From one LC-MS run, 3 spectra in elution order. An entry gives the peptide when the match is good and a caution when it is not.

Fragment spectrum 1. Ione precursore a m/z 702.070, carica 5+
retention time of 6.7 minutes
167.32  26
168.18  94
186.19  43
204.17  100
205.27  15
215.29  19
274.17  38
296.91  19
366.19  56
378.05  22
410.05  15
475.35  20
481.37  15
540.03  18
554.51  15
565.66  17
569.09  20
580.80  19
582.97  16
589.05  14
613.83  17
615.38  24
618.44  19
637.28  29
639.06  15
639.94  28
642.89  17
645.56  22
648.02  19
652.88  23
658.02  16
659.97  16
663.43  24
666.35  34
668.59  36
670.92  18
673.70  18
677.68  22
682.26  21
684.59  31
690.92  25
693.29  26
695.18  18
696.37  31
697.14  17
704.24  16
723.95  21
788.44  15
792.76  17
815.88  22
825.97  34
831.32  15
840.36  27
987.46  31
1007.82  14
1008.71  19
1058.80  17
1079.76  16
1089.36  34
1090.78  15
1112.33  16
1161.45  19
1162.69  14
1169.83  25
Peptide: none found
Neutral mass: 3505.314 Da

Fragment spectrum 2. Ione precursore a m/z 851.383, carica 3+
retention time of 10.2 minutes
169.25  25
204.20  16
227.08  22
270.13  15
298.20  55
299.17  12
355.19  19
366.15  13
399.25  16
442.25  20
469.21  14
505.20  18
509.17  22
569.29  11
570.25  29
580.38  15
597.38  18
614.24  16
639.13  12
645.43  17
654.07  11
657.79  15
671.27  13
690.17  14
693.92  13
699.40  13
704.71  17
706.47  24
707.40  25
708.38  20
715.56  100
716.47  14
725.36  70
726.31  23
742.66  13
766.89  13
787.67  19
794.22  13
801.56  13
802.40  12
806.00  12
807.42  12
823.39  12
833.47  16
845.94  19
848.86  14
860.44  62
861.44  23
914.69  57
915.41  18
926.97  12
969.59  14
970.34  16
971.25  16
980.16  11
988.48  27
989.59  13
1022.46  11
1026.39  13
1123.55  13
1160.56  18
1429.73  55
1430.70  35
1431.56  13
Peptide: unknown
Neutral mass: 2551.127 Da

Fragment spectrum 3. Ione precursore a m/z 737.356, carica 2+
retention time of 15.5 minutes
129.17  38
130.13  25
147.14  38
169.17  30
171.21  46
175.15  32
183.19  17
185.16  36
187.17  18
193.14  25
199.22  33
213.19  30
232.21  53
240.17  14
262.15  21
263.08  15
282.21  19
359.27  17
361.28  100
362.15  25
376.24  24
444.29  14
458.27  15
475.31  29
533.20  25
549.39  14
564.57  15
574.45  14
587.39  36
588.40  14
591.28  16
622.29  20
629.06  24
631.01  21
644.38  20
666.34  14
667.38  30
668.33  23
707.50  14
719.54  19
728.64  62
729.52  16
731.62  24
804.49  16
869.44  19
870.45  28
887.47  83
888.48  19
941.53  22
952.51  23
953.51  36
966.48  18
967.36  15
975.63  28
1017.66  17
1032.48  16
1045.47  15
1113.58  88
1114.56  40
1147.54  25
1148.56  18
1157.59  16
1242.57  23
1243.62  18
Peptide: VSLMRPQEGDEGR (weak)
Neutral mass: 1472.697 Da
Peak annotations: b2-H2O = 169.17, y1 = 175.15, b2 = 187.17, y2 = 232.21, b3-H2O = 282.21, y3 = 361.28, y3 13C = 362.15, y8++ = 444.29, y4-H2O = 458.27, y5 = 533.20, b5 = 587.39, b5 13C = 588.40, y11++ or y6-H2O = 644.38, b6-H2O = 666.34, b6-NH3 = 667.38, p-H2O++ = 728.64, y8-H2O = 869.44, y8-NH3 = 870.45, y8 = 887.47, y8 13C = 888.48, b8 = 941.53, b10 = 1113.58, b10 13C = 1114.56, y10-NH3 = 1157.59, b11 = 1242.57, b11 13C = 1243.62

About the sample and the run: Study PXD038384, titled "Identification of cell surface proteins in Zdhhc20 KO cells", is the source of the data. Sampled organism(s): Mus musculus. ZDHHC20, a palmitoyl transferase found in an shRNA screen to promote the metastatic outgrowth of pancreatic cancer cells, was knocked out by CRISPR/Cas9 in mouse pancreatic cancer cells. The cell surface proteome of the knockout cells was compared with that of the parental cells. Recorded for this sample: material: pancreatic cancer cells; genotype: wild type (parental); extract: cell surface biotinylation enrichment. Protease: trypsin. Fragmentation was carried out by HCD, with Orbitrap Fusion Lumos as the instrument. The fragment scans are low resolution (about ±0.5 m/z).